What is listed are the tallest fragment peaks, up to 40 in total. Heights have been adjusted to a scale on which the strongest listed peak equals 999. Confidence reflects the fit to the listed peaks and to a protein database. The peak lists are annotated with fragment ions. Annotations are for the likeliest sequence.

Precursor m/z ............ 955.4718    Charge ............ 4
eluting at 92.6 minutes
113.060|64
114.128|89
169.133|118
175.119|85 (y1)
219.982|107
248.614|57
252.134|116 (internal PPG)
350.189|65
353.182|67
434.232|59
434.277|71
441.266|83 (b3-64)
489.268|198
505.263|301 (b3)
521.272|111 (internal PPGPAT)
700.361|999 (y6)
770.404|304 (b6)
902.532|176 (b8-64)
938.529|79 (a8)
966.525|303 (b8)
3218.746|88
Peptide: (tmt)-GAM(ox)PPAPVPPGT(ph)PAPPGPATM(ox)MPDGTLGLTPPTTER
Reliability: very low, 20%
Other contenders: (tmt)-GAM(ox)PPAPVPPGT(ph)PAPPGPATMM(ox)PDGTLGLTPPTTER (very low, 15%); (tmt)-GAM(ox)PPAPVPPGTPAPPGPATM(ox)MPDGTLGLT(ph)PPTTER (very low, 15%); (tmt)-GAM(ox)PPAPVPPGTPAPPGPATM(ox)MPDGT(ph)LGLTPPTTER (very low, 5%)
The site of the modification is ambiguous.
Neutral mass: 3817.858 Da

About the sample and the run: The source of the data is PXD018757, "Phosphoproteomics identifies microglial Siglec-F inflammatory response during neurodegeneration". Sample organism: Mus musculus. Conditions of this sample: method: TMT labelled, phosphopeptide enrichment, LC-MS/MS. The proteins underwent trypsin digestion. Fragmentation mode: HCD.